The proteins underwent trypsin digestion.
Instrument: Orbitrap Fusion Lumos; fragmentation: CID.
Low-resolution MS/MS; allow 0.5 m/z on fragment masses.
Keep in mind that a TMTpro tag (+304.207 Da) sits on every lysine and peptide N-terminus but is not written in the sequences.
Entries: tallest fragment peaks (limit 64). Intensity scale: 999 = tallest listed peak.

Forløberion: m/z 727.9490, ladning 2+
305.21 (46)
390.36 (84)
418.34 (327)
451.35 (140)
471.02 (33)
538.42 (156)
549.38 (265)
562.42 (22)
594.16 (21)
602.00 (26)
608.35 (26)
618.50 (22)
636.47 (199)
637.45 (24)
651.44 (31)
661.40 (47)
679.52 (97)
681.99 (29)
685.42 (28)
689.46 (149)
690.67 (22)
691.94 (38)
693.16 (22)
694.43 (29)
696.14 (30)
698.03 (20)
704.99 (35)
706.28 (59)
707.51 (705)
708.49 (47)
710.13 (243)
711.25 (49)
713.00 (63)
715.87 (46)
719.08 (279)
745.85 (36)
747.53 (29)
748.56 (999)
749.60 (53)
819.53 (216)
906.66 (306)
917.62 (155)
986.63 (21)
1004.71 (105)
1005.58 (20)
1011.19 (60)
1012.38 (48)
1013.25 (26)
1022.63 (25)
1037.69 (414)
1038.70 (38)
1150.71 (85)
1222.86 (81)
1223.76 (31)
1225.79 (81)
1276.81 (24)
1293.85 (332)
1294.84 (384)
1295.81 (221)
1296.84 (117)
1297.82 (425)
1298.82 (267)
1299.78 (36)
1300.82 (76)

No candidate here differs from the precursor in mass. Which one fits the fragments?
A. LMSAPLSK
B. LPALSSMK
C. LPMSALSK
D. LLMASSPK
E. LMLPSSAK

Option: A; peptide: LMSAPLSK.

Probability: 99%
Peaks accounted for:
390.36 → a(1)
418.34 → b(1)
451.35 → y(1)
538.42 → y(2)
549.38 → b(2)
608.35 → a(3)
618.50 → b(3)-H2O
636.47 → b(3)
637.45 → b(3) 13C
651.44 → y(3)
679.52 → a(4)
689.46 → b(4)-H2O
707.51 → b(4)
708.49 → b(4) 13C
719.08 → parent-H2O^2
748.56 → y(4)
749.60 → y(4) 13C
819.53 → y(5)
906.66 → y(6)
917.62 → b(6)
986.63 → b(7)-H2O
1004.71 → b(7)
1005.58 → b(7) 13C
1037.69 → y(7)
1038.70 → y(7) 13C